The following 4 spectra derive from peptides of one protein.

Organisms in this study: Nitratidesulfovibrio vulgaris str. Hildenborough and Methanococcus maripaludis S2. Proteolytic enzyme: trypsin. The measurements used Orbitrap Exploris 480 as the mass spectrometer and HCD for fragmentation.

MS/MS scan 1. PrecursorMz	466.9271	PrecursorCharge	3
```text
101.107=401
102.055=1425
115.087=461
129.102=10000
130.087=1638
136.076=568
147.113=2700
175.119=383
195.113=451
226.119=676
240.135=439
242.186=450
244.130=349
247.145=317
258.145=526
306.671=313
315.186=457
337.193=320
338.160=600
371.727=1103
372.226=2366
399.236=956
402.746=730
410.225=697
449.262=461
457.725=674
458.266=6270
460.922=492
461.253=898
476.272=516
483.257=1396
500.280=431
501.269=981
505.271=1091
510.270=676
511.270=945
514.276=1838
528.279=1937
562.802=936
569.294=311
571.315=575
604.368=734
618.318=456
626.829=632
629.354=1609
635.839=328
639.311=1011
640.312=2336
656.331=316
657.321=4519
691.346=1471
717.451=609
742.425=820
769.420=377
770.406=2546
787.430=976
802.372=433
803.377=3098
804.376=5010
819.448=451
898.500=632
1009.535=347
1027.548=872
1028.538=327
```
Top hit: RIEEELKEPQK, firm, 99%
Annotated peaks:
mz,ion
147.113,y1+
372.226,y3+
501.269,y4+
315.186,y5++
371.727,y6++
399.236,b3+
528.279,b4+
657.321,b5+
770.406,b6+
898.500,b7+
1027.548,b8+
514.276,b8++
562.802,b9++
626.829,b10++
129.102,y1-H2O+
130.087,y1-NH3+
258.145,y2-NH3+
483.257,y4-H2O+
306.671,y5-NH3++
510.270,b4-H2O+
639.311,b5-H2O+
1009.535,b8-H2O+
505.271,b8-H2O++
618.318,b10-NH3++
500.280,a4+
460.922,precursor-H2O+++
461.253,precursor-NH3+++
226.119,int. PQ
242.186,int. LK
101.107,imm(K)
102.055,imm(E)

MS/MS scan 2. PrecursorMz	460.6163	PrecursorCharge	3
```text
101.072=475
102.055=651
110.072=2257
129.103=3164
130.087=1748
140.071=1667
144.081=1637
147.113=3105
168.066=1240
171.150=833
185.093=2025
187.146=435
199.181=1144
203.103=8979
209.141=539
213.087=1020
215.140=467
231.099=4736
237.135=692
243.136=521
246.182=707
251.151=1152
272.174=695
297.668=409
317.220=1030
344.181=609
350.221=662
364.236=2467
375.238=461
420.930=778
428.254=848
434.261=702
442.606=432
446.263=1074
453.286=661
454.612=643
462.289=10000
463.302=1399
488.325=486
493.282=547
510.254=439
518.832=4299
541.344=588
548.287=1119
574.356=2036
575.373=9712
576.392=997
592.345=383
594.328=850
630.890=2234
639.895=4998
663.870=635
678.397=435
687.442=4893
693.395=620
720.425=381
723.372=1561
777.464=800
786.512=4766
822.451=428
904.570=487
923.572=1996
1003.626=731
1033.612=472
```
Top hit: TELLHVIKEAVK, firm, 99%
Annotated peaks:
mz,ion
147.113,y1+
246.182,y2+
317.220,y3+
446.263,y4+
574.356,y5+
687.442,y6+
786.512,y7+
923.572,y8+
462.289,y8++
518.832,y9++
575.373,y10++
639.895,y11++
231.099,b2+
344.181,b3+
594.328,b5+
297.668,b5++
693.395,b6+
129.103,y1-H2O+
130.087,y1-NH3+
428.254,y4-H2O+
453.286,y8-H2O++
630.890,y11-H2O++
213.087,b2-H2O+
203.103,a2+
454.612,precursor-H2O+++
209.141,int. HV-CO
215.140,int. EL-CO
237.135,int. HV
243.136,int. EL
251.151,int. LH
350.221,int. LHV
364.236,int. LLH
463.302,int. LLHV
493.282,int. ELLH
102.055,imm(E)
110.072,imm(H)

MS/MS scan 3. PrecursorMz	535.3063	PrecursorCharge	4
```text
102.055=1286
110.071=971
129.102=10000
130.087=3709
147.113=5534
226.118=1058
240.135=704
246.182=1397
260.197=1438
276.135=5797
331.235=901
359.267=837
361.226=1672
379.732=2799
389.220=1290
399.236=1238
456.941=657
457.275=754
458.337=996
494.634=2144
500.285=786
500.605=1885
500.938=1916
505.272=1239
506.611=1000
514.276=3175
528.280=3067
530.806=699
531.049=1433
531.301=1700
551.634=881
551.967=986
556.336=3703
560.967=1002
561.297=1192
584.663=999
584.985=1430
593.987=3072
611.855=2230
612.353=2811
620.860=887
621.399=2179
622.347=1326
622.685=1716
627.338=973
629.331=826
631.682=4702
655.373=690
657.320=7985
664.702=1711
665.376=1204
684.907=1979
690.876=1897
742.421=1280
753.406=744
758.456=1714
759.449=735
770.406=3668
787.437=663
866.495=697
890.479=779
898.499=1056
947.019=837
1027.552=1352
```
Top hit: RIEEELKEPQKHYVLVK, firm, 99%
Annotated peaks:
mz,ion
147.113,y1+
246.182,y2+
359.267,y3+
458.337,y4+
621.399,y5+
758.456,y6+
379.732,y6++
556.336,y9++
620.860,y10++
684.907,y11++
456.941,y11+++
494.634,y12+++
399.236,b3+
528.280,b4+
657.320,b5+
770.406,b6+
898.499,b7+
1027.552,b8+
514.276,b8++
690.876,b11++
506.611,b12+++
560.967,b13+++
890.479,b14++
593.987,b14+++
947.019,b15++
631.682,b15+++
664.702,b16+++
129.102,y1-H2O+
130.087,y1-NH3+
611.855,y10-H2O++
612.353,y10-NH3++
505.272,b8-H2O++
500.285,a4+
629.331,a5+
530.806,precursor-H2O++++
531.049,precursor-NH3++++
226.118,int. PQ
753.406,int. PQKHYV
102.055,imm(E)
110.071,imm(H)
457.275,y11+++ 13C
531.301,precursor-NH3++++ 13C
561.297,b13+++ 13C

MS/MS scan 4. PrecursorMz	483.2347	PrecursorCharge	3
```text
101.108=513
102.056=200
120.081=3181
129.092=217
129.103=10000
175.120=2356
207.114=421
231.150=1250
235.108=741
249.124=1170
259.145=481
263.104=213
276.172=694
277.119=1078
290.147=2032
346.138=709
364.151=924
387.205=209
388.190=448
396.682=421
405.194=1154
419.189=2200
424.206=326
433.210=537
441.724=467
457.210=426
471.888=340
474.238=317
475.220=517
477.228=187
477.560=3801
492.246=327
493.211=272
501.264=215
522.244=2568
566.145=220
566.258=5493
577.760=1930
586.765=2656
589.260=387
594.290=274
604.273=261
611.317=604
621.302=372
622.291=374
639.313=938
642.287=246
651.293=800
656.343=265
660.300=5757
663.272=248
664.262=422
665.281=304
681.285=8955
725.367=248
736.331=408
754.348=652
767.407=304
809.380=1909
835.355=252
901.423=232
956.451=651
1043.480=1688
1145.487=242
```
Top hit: KFESFKDFEDR, firm, 99%
Annotated peaks:
mz,ion
175.120,y1+
290.147,y2+
419.189,y3+
566.258,y4+
681.285,y5+
809.380,y6+
405.194,y6++
956.451,y7+
1043.480,y8+
522.244,y8++
586.765,y9++
660.300,y10++
276.172,b2+
492.246,b4+
639.313,b5+
767.407,b6+
441.724,b7++
663.272,y5-H2O+
664.262,y5-NH3+
396.682,y6-NH3++
577.760,y9-H2O++
651.293,y10-H2O++
259.145,b2-NH3+
387.205,b3-H2O+
388.190,b3-NH3+
474.238,b4-H2O+
475.220,b4-NH3+
621.302,b5-H2O+
622.291,b5-NH3+
433.210,b7-NH3++
101.108,a1+
611.317,a5+
477.228,precursor-H2O+++
477.560,precursor-NH3+++
207.114,int. SF-CO
235.108,int. SF
249.124,int. FE-CO
263.104,int. DF
277.119,int. FE
346.138,int. FES-H2O
364.151,int. FES
102.056,imm(E)
120.081,imm(F)

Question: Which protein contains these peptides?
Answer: Conserved hypothetical archaeal protein (MMP0091, Q6M127, Methanococcus maripaludis).

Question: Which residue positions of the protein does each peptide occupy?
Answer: TELLHVIKEAVK (95-106), KFESFKDFEDR (151-161), RIEEELKEPQK (173-183), RIEEELKEPQKHYVLVK (173-189).

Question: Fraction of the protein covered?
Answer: Residues covered: 40; residues in the protein: 194; coverage: 21%.